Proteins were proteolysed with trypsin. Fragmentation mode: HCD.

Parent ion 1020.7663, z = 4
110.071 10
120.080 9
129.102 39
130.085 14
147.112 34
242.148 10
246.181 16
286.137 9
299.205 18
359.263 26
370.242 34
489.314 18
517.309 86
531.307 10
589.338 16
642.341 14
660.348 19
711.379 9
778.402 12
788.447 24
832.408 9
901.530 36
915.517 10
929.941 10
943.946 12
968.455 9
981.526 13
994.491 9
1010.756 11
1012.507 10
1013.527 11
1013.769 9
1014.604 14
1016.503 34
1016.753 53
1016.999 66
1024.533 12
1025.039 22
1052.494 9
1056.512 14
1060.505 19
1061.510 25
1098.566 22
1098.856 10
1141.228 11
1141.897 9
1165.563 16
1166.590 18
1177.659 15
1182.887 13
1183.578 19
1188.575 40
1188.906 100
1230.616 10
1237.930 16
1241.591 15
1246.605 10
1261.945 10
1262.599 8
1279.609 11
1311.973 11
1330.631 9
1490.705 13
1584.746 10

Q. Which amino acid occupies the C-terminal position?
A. Residue: lysine (K).

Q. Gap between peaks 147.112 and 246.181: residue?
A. The interval measures 99.069 and matches valine (V), residue mass 99.068.

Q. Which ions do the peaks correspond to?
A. 147.112 y1 +K, 246.181 y2 +V, 359.263 y3 +L, 531.307 y5 +GD, 660.348 y6 +E, 788.447 y7 +K, 901.530 y8 +L, 1014.604 y9 +I, 1177.659 y10 +Y, 589.338 y10++, 1024.533 y18++, 1166.590 y20++ +HF, 1246.605 y21++ +C[+57.0215], 1188.575 y31+++, 299.205 b3 +KGI, 370.242 b4 +A, 517.309 b5 +F, 915.517 b9, 1016.999 b18++, 1060.505 b19++ +S, 1165.563 b21++ +PL, 1330.631 b24++ +KSD, 968.455 b26+++ +QD, 1311.973 b35+++, 129.102 y1-H2O, 130.085 y1-NH3, 642.341 y6-H2O, 489.314 a5, 1016.503 p-NH3++++, 242.148 internal GIA, 286.137 internal PTS, 110.071 imm H, 120.080 imm F, 1016.753 p-NH3++++ isotope, 1025.039 y18++ isotope, 1188.906 y31+++ isotope

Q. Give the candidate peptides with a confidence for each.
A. KGIAFPTSISVNNC[+57.0215]VC[+57.0215]HFSPLKSDQDYILKEGDLVK (near certain)

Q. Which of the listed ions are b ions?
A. b3, b4, b5, b9, b18, b19, b21, b24, b26 and b35.

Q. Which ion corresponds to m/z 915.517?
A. m/z 915.517: b9, the first 9 residues (KGIAFPTSI), charge 1+.

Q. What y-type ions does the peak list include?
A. y1, y2, y3, y5, y6, y7, y8, y9, y10, y18, y20, y21 and y31.

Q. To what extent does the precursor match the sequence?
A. Computed m/z 1020.7697, giving -3.3 ppm error.